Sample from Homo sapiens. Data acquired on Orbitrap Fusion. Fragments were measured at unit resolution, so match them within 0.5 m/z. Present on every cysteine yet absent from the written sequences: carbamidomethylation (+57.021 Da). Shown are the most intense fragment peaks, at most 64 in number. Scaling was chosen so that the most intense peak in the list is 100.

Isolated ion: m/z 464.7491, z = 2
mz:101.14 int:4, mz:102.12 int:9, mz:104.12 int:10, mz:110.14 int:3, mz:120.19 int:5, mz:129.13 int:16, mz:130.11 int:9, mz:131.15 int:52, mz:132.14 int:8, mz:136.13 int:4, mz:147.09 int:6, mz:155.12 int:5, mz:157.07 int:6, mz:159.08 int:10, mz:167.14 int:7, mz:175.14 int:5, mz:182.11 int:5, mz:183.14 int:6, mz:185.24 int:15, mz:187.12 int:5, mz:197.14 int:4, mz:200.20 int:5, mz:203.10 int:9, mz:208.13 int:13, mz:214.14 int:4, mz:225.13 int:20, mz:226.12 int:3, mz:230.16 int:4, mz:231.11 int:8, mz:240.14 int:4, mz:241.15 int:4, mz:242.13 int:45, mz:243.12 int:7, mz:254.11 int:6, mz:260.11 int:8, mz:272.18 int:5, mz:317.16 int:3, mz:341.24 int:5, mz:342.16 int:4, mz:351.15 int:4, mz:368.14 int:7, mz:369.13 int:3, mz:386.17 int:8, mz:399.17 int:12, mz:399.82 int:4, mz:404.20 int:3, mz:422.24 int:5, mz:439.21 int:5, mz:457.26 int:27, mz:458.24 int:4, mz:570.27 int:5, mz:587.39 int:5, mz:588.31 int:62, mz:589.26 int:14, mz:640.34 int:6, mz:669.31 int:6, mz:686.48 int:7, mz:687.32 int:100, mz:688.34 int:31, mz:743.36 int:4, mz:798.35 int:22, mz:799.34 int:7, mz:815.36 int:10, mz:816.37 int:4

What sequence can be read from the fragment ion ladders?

The precursor appears at m/z 464.7491 with charge 2+; its neutral mass is 927.484 Da.

We read the y series from the C-terminus, starting from water plus a proton (19.018):
y ion 185.24: +166.22 = a gap (residues unknown)
y ion 272.18: +86.94 = S
y ion 386.17: +113.99 = N
y ion 457.26: +71.09 = A
y ion 588.31: +131.05 = M
y ion 687.32: +99.01 = V
y ion 815.36: +128.04 = K/Q
Step from the final y ion to the whole peptide (MH+): 113.13 = L/I

In the b series, reading runs from the N-terminus and begins at a proton (1.007):
b2 242.13: +241.12 = perhaps K/Q + L/I (order unknown)
b3 341.24: +99.11 = V

These steps get as far as L(K/Q)VMANS(166.22 Da), leaving the gaps open. Each L may be isoleucine.

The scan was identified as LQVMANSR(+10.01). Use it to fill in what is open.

The gap of 166.22 is R(+10.01), calculated 166.109.
Calculated mass 927.484 Da; observed 927.484 Da.

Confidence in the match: near certain
Interpreted peaks:
104.12 imm(M)
167.14 y1-18
185.24 y1
214.14 a2
225.13 b2-17
242.13 b2
254.11 y2-18
272.18 y2
341.24 b3
368.14 y3-18
386.17 y3
399.17 y7-18^2
439.21 y4-18
457.26 y4
458.24 y4+i
570.27 y5-18
588.31 y5
589.26 y5+i
640.34 b6-17
669.31 y6-18
687.32 y6
688.34 y6+i
798.35 y7-17
799.34 y7-17+i
815.36 y7
816.37 y7+i